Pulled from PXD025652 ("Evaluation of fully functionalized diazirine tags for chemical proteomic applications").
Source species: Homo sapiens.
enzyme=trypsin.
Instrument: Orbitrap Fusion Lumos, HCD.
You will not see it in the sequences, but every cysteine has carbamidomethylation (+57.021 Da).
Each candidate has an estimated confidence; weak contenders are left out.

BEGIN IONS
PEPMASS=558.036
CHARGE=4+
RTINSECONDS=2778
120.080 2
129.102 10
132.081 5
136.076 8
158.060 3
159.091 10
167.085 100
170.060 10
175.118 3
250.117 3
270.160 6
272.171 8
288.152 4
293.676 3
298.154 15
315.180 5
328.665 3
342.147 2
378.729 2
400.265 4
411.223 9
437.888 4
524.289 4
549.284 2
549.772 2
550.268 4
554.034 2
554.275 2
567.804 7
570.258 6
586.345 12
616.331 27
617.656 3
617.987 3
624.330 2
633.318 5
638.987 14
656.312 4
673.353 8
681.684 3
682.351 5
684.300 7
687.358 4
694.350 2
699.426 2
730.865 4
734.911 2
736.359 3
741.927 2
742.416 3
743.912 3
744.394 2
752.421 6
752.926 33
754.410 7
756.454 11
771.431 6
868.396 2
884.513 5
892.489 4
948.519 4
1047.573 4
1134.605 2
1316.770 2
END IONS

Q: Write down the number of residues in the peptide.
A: 18 residues in total.

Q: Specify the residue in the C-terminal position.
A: R, that is, arginine.

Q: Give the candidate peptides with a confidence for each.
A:
1. WKPPM(+15.99)IDNPSYQGIWKPR (confidence 99%)

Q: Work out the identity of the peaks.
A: 175.118: y(1), 272.171: y(2), 400.265: y(3), 586.345: y(4), 293.676: y(4)(2+), 699.426: y(5), 756.454: y(6), 378.729: y(6)(2+), 884.513: y(7), 1047.573: y(8), 524.289: y(8)(2+), 1134.605: y(9), 567.804: y(9)(2+), 616.331: y(10)(2+), 411.223: y(10)(3+), 673.353: y(11)(2+), 730.865: y(12)(2+), 638.987: y(16)(3+), 681.684: y(17)(3+), 315.180: b(2), 328.665: b(5)(2+), 298.154: b(2)-NH3, 342.147: int PPM(+15.99), 570.258: int PPM(+15.99)ID, 684.300: int PPM(+15.99)IDN, 136.076: immonium Y, 159.091: immonium W

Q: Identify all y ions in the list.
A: y1, y2, y3, y4, y5, y6, y7, y8, y9, y10, y11, y12, y16 and y17.

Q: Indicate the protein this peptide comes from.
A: Calnexin (CANX, P27824), residues 383 to 400.

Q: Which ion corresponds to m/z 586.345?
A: m/z 586.345, ion y(4), the last 4 residues (WKPR), charge 1+.